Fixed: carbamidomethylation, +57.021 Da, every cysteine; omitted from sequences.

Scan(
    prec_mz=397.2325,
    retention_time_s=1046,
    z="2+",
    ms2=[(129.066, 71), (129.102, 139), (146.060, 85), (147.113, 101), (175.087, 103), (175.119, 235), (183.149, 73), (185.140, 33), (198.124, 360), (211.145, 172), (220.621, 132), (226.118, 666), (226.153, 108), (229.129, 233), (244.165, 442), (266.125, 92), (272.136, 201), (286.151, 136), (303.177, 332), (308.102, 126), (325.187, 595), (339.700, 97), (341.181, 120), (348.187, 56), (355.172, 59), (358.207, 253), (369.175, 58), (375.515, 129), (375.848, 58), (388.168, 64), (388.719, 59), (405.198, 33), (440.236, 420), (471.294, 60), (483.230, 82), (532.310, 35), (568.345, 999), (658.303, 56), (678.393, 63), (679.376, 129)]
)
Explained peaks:
| m/z | ion |
|---|---|
| 147.113 | y1 +K |
| 244.165 | y2 +P |
| 358.207 | y3 +N |
| 471.294 | y4 +L |
| 568.345 | y5 +P |
| 226.118 | b2 +PQ |
| 129.102 | y1-H2O |
| 226.153 | y2-H2O |
| 341.181 | y3-NH3 |
| 679.376 | y6-NH3 |
| 198.124 | a2 |
| 388.719 | precursor-NH3(2+) |
| 183.149 | int(PL-CO) |
| 211.145 | int(PL) |
| 325.187 | int(PLN) |
Peptide: PQPLNPK
Certainty: very strong
Competing matches: n/a
Modifications: none
Formula: C36H60N10O10
Precursor error: +1.3 ppm
Matched intensity: 59%
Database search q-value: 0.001
From protein: Beta-crystallin B2 (CRYBB2, P02522)
Residues: 12-18
Species: Bos taurus
Observed mass: 792.450 Da
Order not shown by the fragments: P1-Q2

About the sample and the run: This one is from Bos taurus. Conditions of this sample: material: lens cortex (laser capture microdissected). The protein sample was treated with trypsin for digestion. Instrument = Q Exactive Plus; fragmentation = HCD.